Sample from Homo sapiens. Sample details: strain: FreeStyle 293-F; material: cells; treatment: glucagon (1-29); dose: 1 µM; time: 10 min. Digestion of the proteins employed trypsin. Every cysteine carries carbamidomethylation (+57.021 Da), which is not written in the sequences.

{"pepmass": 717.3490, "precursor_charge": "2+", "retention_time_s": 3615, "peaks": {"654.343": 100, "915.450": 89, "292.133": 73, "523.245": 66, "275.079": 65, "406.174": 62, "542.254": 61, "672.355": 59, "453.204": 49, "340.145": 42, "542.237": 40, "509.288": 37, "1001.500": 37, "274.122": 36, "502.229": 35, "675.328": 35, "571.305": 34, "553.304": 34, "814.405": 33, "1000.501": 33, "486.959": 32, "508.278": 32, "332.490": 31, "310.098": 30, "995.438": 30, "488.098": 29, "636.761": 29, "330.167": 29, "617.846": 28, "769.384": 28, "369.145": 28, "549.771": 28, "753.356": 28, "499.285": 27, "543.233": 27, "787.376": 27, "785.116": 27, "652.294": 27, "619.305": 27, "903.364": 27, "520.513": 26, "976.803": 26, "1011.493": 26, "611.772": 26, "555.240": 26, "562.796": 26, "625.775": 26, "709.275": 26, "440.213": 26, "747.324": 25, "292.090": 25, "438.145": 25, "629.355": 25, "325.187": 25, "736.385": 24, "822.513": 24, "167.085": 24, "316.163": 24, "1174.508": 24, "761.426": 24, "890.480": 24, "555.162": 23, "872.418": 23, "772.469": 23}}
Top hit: TLDQTLNELNCI, probability 80% or something unlisted, probability 20%
Neutral mass: 1432.683 Da
Labelled peaks: 274.12 (y2-H2O), 292.13 (y2), 330.17 (b3), 406.17 (y3), 440.21 (b4-H2O), 502.23 (y4-NH3), 542.25 (b5-NH3), 654.34 (b6-H2O), 672.36 (b6), 769.38 (b7-NH3), 915.45 (b8), 1011.49 (b9-NH3)